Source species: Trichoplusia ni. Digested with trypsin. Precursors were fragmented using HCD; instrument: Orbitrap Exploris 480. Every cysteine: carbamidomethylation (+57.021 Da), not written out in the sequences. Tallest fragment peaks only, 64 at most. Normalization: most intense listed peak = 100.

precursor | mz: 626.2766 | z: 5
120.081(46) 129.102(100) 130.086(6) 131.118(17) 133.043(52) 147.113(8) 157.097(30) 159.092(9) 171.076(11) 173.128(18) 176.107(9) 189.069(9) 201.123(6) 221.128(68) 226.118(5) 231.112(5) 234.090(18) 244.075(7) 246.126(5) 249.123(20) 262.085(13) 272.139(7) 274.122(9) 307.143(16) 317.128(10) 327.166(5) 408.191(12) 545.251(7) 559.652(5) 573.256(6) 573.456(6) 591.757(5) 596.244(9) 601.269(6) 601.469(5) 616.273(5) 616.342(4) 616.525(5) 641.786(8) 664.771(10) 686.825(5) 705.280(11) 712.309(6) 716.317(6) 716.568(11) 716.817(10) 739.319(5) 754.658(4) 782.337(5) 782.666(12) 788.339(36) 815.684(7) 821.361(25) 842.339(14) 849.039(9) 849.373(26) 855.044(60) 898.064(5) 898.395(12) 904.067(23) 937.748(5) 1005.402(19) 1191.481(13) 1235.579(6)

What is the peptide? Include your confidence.
[+43.0058]-LCTFTVTQREFMNQHWYHCHTCK, 85% / something unlisted, 15%

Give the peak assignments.
y1 at 147.113; y2 at 307.143; y3 at 408.191; y4 at 545.251; y5 at 705.280; y6 at 842.339; y7 at 1005.402; y8 at 1191.481; y8 2+ at 596.244; y9 2+ at 664.771; y16 3+ at 754.658; y17 3+ at 788.339; y18 3+ at 821.361; y19 3+ at 855.044; y20 3+ at 904.067; y21 3+ at 937.748; b1 at 157.097; b2 at 317.128; y1-NH3 at 130.086; a1 at 129.102; internal TV-CO at 173.128; internal TV at 201.123; internal TF-CO at 221.128; internal TF-H2O at 231.112; internal CT-CO at 234.090; internal CT-H2O at 244.075; internal TF at 249.123; internal CT at 262.085; imm(F) at 120.081; imm(C(cam)) at 133.043; imm(W) at 159.092

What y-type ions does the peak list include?
y1, y2, y3, y4, y5, y6, y7, y8, y9, y16, y17, y18, y19, y20 and y21.

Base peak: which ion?
m/z 129.102 is due to a1, that is, the first residue (L), charge 1+, minus CO.